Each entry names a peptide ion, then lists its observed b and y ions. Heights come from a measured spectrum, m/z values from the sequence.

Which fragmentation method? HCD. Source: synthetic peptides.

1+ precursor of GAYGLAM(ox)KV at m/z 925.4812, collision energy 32
1) 246.1812	69 y2+
2) 292.1292	18 b3+
3) 349.1506	70 b4+
4) 393.2166	100 y3+
5) 462.2347	43 b5+
6) 464.2537	63 y4+
7) 533.2719	79 b6+
8) 577.3378	25 y5+
9) 634.3593	34 y6+
10) 680.3073	22 b7+
11) 797.4226	31 y7+
12) 808.4022	11 b8+

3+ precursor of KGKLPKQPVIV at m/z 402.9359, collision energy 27
1) 118.0863	47 y1+
2) 186.1237	2 b2+
3) 231.1703	23 y2+
4) 314.2187	4 b3+
5) 326.7289	2 b6++
6) 390.7525	13 y7++
7) 427.3027	9 b4+
8) 439.2845	14 b8++
9) 447.2946	6 y8++
10) 488.8188	100 b9++
11) 524.3555	1 b5+
12) 545.3608	32 b10++
13) 652.4504	2 b6+
14) 780.4978	6 y7+
15) 893.5818	4 y8+

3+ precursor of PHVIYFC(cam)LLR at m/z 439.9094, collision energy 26
1) 175.1190	16 y1+
2) 235.1190	32 b2+
3) 281.1625	14 y4++
4) 288.2030	32 y2+
5) 334.1874	22 b3+
6) 354.6967	6 y5++
7) 401.2871	78 y3+
8) 447.2714	40 b4+
9) 561.3177	100 y4+
10) 610.3348	67 b5+
11) 708.3862	38 y5+
12) 757.4032	20 b6+
13) 871.4495	3 y6+
14) 917.4338	3 b7+

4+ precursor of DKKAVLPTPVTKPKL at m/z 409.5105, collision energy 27
1) 132.1019	5 y1+
2) 244.1292	3 b2+
3) 260.1969	2 y2+
4) 271.6685	5 b5++
5) 293.6998	2 y5++
6) 327.5428	43 y9+++
7) 328.2105	46 b6++
8) 357.2496	23 y3+
9) 365.2375	5 y10+++
10) 372.2242	3 b3+
11) 376.7369	7 b7++
12) 391.7604	92 y7++
13) 427.2607	26 b8++
14) 442.2842	18 y8++
15) 443.2613	7 b4+
16) 475.7871	2 b9++
17) 485.3446	3 y4+
18) 490.8106	100 y9++
19) 501.9801	5 b14+++
20) 525.3213	3 b10++
21) 542.3297	21 b5+
22) 547.3526	16 y10++
23) 586.3923	23 y5+
24) 655.4138	11 b6+
25) 685.4607	8 y6+
26) 782.5134	79 y7+
27) 853.5142	3 b8+
28) 883.5612	5 y8+

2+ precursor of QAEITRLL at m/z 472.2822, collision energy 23
1) 132.1019	44 y1+
2) 200.1030	13 b2+
3) 245.1860	24 y2+
4) 329.1456	12 b3+
5) 401.2871	20 y3+
6) 502.3347	100 y4+
7) 615.4188	44 y5+
8) 699.3784	8 b6+
9) 744.4614	43 y6+
10) 812.4625	20 b7+

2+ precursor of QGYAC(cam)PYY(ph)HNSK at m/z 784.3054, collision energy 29
1) 186.0873	5 b2+
2) 349.1506	21 b3+
3) 420.1878	21 b4+
4) 485.2467	6 y4+
5) 494.6999	16 y7++
6) 574.7151	21 y8++
7) 580.2184	4 b5+
8) 610.2337	5 y9++
9) 728.2763	6 y5+
10) 988.3924	100 y7+
11) 1148.4231	20 y8+
12) 1219.4602	7 y9+